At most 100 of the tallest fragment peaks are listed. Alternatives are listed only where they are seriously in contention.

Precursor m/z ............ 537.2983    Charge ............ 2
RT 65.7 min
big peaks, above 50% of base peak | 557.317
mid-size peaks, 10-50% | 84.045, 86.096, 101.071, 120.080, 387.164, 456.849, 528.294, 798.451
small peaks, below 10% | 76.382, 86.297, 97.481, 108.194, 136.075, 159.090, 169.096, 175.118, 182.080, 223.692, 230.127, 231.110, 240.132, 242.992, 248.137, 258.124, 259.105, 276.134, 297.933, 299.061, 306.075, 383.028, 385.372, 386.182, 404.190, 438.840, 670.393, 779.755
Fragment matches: [(84.045, "Imm-Q-NH3"), (86.096, "Imm-L/I"), (101.071, "a1"), (120.080, "Imm-F"), (159.090, "Imm-W"), (175.118, "y1"), (248.137, "a2"), (258.124, "b2-H2O"), (259.105, "b2-NH3"), (276.134, "b2"), (386.182, "b3-H2O"), (387.164, "b3-NH3"), (404.190, "b3"), (528.294, "prec-H2O++"), (557.317, "y4"), (670.393, "y5"), (798.451, "y6")]
Candidates:
* QFQIPVWR: 0.98
Chemical formula: C52H76N14O11
Calculated mass: 1072.5818 Da
Precursor error: +0.2 ppm
Explained intensity: 66%
Neutral mass: 1072.582 Da

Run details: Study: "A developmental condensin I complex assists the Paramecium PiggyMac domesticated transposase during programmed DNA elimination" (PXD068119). Sample species: Paramecium tetraurelia. Protease used: trypsin. Source instrument: timsTOF Pro 2.